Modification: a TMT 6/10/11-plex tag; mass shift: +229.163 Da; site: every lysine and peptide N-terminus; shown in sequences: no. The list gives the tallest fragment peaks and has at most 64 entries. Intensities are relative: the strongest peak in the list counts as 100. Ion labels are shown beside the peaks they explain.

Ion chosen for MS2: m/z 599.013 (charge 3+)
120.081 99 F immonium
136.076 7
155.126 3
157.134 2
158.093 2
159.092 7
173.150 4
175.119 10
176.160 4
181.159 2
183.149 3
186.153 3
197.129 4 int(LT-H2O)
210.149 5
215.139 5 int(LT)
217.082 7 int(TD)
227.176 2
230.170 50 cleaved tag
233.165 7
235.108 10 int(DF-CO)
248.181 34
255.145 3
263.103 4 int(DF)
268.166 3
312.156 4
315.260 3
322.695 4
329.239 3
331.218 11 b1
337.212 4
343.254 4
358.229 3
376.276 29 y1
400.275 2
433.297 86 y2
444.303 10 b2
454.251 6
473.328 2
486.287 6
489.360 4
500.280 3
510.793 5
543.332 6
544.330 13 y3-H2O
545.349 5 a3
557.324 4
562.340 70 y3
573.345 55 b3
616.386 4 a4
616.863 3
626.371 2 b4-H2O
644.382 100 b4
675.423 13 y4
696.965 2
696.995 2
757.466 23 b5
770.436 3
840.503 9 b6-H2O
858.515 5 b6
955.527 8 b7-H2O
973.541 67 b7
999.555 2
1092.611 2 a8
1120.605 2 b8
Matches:
- TLEALTDFLEGK (prob. 0.99)
Modifications: only the fixed ones
Formula: C76[13C]8H137N15[15N]2O25
Backbone bonds with an ion: 11 of 11
Observed mass: 1794.017 Da
Order not shown by the fragments: none

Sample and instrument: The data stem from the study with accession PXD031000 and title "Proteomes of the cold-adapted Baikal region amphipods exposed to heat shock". Conditions of this sample: organism: Eulimnogammarus verrucosus; material: whole body; mixed conditions: heat shock (24.6 °C, 24 h), control 6 °C before and after exposition, pooled reference. The proteins had been digested by trypsin. The instrument was Q Exactive. Fragments with a clear isotope pattern were recalculated as singly charged ions.